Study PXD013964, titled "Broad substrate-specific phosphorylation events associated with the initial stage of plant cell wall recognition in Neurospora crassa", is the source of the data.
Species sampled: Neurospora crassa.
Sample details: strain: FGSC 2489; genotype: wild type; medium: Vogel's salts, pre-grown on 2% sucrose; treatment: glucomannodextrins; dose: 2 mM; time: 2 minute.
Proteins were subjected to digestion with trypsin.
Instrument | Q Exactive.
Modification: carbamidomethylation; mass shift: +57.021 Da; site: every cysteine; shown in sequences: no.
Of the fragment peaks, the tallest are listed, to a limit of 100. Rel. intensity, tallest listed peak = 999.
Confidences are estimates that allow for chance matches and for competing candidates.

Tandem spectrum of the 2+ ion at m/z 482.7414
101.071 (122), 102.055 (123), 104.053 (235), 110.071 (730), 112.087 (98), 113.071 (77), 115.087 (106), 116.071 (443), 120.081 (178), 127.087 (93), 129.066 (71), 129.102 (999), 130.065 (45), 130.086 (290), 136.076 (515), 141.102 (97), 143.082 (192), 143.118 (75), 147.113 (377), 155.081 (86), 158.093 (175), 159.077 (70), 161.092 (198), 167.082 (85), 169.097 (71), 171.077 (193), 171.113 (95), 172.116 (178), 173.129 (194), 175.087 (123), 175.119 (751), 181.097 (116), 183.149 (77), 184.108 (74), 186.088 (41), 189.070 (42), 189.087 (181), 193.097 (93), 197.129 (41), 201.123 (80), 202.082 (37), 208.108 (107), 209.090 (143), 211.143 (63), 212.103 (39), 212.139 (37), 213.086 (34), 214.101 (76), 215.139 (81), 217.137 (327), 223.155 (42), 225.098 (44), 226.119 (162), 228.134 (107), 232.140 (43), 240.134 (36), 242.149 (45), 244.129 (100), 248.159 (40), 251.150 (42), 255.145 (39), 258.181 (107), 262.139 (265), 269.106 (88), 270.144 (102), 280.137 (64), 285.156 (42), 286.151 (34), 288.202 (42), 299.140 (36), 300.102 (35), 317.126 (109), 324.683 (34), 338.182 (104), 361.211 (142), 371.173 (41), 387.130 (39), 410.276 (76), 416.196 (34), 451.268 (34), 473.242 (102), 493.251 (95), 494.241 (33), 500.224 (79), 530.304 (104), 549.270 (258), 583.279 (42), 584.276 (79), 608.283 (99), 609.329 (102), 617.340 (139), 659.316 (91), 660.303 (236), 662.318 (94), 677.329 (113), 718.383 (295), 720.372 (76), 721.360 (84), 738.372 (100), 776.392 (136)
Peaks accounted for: 147.11 is y1+ +K, 262.14 is y2+ +D, 361.21 is y3+ +V, 549.27 is y5+ +GM, 677.33 is y6+ +Q, 776.39 is y7+ +V, 189.09 is b2+ +ST, 473.24 is b5+ +VQG, 129.10 is y1-H2O+, 130.09 is y1-NH3+, 244.13 is y2-H2O+, 659.32 is y6-H2O+, 660.30 is y6-NH3+, 171.08 is b2-H2O+, 270.14 is b3-H2O+, 161.09 is a2+, 285.16 is internal VQG, 317.13 is internal QGM, 416.20 is internal VQGM, 101.07 is immonium Q, 104.05 is immonium M
Match: STVQGMVDK (confidence 0.99)
Calculated mass: 963.4695 Da; Precursor mass error: -1.3 ppm; Matched intensity: 33%; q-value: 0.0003; Protein: Phosphatidylserine decarboxylase proenzyme 2 (PSD2, Q1K8E2); Observed mass: 963.468 Da; Residues whose order the peaks leave open: S1-T2